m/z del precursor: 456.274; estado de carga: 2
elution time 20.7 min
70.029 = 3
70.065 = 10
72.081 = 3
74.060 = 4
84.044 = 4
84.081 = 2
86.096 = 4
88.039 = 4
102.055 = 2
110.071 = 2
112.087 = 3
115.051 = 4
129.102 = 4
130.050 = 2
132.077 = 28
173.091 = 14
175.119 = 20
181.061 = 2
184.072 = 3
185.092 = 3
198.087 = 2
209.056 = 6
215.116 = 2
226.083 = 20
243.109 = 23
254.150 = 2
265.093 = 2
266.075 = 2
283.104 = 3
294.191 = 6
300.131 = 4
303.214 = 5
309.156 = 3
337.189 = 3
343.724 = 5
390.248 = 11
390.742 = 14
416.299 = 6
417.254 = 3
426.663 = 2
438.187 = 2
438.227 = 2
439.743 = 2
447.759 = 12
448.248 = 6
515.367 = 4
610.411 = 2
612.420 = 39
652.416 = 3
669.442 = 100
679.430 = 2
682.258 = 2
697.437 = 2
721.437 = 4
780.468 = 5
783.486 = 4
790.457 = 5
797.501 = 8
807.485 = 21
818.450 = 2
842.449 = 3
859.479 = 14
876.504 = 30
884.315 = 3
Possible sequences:
#1 NQGPVIKR (0.99)
Mods: none | Theoretical neutral mass: 910.5348 Da | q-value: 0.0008 | From protein: Small ribosomal subunit protein uS7m (MRPS7, Q9Y2R9) | Species: Homo sapiens | Precursor neutral mass: 910.533 Da
Fragment assignments:
669.442,y6
612.420,y5
243.109,b2
175.119,y1
226.083,b2-NH3
390.742,y7-NH3^2
447.759,precursor-NH3^2
70.065,imm P
797.501,y7
416.299,y3
303.214,y2
780.468,y7-NH3
86.096,imm L/I
300.131,b3
84.044,imm Q-NH3
515.367,y4
283.104,b3-NH3
72.081,imm V
652.416,y6-NH3
112.087,imm R-NH3
84.081,imm K-NH3
254.150,GPV internal
215.116,a2

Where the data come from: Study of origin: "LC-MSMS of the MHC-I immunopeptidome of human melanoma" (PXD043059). Sample origin: Homo sapiens. Conditions of this sample: extract: MHC class I immunoprecipitated peptides. The peptides were measured without protease digestion. The data come from orbitrap.